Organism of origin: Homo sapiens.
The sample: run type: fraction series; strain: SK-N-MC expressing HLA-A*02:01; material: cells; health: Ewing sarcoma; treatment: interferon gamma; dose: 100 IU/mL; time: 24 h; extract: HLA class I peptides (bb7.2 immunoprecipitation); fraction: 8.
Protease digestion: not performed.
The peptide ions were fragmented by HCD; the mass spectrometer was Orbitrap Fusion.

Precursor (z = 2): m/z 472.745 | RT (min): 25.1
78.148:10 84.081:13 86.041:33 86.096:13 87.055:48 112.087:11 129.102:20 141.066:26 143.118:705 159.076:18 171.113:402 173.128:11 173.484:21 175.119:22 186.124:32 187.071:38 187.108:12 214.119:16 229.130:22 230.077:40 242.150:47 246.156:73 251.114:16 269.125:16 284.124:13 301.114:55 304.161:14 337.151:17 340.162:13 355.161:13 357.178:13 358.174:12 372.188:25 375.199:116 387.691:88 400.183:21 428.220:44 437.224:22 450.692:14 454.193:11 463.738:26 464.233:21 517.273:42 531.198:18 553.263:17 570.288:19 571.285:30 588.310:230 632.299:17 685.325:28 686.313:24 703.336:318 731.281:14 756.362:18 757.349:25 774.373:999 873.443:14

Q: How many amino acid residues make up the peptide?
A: 9 residues long.

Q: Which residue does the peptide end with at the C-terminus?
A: Alanine (A)

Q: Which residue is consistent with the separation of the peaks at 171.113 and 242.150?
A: Between the peaks lies a gap of 71.037, matching alanine (A), for which the residue mass is 71.037.

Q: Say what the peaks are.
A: y2 = 246.156, y3 = 375.199, y5 = 588.310, y6 = 703.336, y7 = 774.373, y7^2 = 387.691, y8 = 873.443, y8^2 = 437.224, b2 = 171.113, b3 = 242.150, b4 = 357.178, b6 = 570.288, b8^2 = 428.220, y2-NH3 = 229.130, y3-NH3 = 358.174, y5-NH3 = 571.285, y6-H2O = 685.325, y6-NH3 = 686.313, y7-H2O = 756.362, y7-NH3 = 757.349, b5-NH3 = 454.193, b6-NH3 = 553.263, a2 = 143.118, prec-H2O^2 = 463.738, prec-NH3^2 = 464.233, internal AD-CO = 159.076, internal NV-CO = 186.124, internal AD = 187.071, internal NV = 214.119, internal DN = 230.077, internal ADN = 301.114, internal VADN = 400.183, imm. N = 87.055, imm. R-NH3 = 112.087

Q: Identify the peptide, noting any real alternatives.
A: AVADNVERA
Match probability: 99%
Other contenders: -

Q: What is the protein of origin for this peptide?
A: Bifunctional arginine demethylase and lysyl-hydroxylase JMJD6 (JMJD6, Q6NYC1), residues 41 to 49.

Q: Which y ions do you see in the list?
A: y2, y3, y5, y6, y7 and y8.

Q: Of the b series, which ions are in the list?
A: b2, b3, b4, b6 and b8.